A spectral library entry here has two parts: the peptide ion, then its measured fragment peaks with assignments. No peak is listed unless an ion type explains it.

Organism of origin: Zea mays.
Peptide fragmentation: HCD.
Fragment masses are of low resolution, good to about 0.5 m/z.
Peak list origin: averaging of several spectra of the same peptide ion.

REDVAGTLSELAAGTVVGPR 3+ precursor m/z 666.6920
157.14 4 y1-18
175.18 9 y1
255.22 7 y2-17
272.27 7 y2
312.27 15 y3-17
383.32 4 b3-18
401.26 9 b3
421.88 8 b8(2+)
428.37 23 y4
429.32 5 y4 13C
465.42 9 b9(2+)
500.33 10 b4
527.46 12 y5
571.38 15 b5
577.50 5 b11-18(2+)
586.51 9 b11(2+)
628.46 30 y6
629.47 8 y6 13C
685.54 100 y7
686.51 28 y7 13C
711.45 23 b7-18
729.47 36 b7
730.47 11 b7 13C
738.54 9 y8-18
756.54 79 y8
757.54 26 y8 13C
809.58 10 y9-18
814.54 9 a8
827.59 68 y9
828.57 23 y9 13C
842.57 30 b8
843.57 9 b8 13C
911.57 21 b9-18
929.54 12 b9
940.65 19 y10
941.67 7 y10 13C
1040.60 5 b10-18
1058.58 96 b10
1059.57 36 b10 13C
1069.66 5 y11
1156.68 6 y12
1171.66 8 b11
1242.72 5 b12
Assignment confidence: confident

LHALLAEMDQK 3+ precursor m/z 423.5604
129.23 72 y1-18
138.18 7 y2(2+)
147.18 20 y1
251.23 49 b2
257.19 23 y2-18
258.21 72 y2-17
275.22 29 y2
322.23 100 b3
373.26 6 y3-17
390.30 28 y3
407.30 15 a4
435.29 52 b4
436.39 9 b4 13C
504.34 6 y4-17
521.36 31 y4
522.33 7 y4 13C
548.44 24 b5
619.52 11 b6
650.34 16 y5
721.30 10 y6
Assignment confidence: confident